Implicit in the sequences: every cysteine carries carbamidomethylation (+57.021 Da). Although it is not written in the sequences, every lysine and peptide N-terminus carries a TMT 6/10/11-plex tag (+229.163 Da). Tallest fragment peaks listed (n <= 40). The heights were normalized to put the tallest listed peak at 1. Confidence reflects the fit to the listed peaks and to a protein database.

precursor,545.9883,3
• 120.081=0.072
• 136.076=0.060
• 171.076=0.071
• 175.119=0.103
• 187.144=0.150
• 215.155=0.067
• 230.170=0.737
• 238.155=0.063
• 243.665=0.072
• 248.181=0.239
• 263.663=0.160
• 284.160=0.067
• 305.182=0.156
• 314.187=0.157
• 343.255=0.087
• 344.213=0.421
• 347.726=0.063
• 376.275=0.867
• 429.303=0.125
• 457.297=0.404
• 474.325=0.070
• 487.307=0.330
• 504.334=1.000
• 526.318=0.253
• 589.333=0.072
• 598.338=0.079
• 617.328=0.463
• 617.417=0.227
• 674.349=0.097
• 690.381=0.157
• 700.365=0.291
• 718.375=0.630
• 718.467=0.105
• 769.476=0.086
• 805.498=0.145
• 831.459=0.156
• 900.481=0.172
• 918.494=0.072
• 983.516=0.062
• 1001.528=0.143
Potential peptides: {"NICTLSTIQK": "99%"}
Mods: only the fixed ones
Calculated monoisotopic mass: 1634.9431 Da
Precursor mass error: -0.0 ppm
Cleavages seen: 9 of 9
Neutral mass: 1634.943 Da
Assignments: 504.334 y(2); 376.275 y(1); 230.170 whole tag; 718.375 b(4); 617.328 b(3); 344.213 b(1); 457.297 b(2); 487.307 y(2)-NH3; 700.365 b(4)-H2O; 617.417 y(3); 900.481 b(6)-H2O; 690.381 a(4); 831.459 b(5); 805.498 y(5); 1001.528 b(7)-H2O; 429.303 a(2); 718.467 y(4); 918.494 b(6); 589.333 a(3)

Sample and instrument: The sample was obtained from Homo sapiens. The protease here was trypsin. Instrument used: Q Exactive. Fragmentation used: HCD.